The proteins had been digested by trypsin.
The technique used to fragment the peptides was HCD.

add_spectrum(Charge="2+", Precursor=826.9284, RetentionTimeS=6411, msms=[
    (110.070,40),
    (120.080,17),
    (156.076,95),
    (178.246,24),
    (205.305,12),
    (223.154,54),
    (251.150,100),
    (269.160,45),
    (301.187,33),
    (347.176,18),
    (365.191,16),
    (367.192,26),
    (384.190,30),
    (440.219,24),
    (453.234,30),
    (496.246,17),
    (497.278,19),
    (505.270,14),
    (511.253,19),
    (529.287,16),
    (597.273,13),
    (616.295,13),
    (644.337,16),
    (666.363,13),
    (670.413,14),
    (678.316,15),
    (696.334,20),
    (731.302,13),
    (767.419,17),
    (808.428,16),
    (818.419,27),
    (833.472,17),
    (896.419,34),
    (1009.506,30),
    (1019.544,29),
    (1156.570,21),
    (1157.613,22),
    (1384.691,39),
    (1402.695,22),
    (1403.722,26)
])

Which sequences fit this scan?
HLNMTVAELFLDIH
Assignment confidence: secure
Alternative assignments: none

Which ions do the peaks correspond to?
110.070,immonium H
120.080,immonium F
156.076,y1
223.154,a2
251.150,b2
269.160,y2
347.176,b3-H2O
365.191,b3
384.190,y3
496.246,b9-H2O²⁺
497.278,y4
597.273,b5
644.337,y5
696.334,b6
818.419,parent-NH3²⁺
896.419,b8
1009.506,b9
1156.570,b10
1157.613,y10
1384.691,b12
1402.695,y12

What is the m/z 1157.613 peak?
The peak at m/z 1157.613 belongs to y10, i.e. the last 10 residues (TVAELFLDIH), charge 1+.

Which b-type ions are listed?
b2, b3, b5, b6, b8, b9, b10 and b12.

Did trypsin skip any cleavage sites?
None were missed.

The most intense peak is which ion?
m/z 251.150 represents b2, namely the first 2 residues (HL), charge 1+.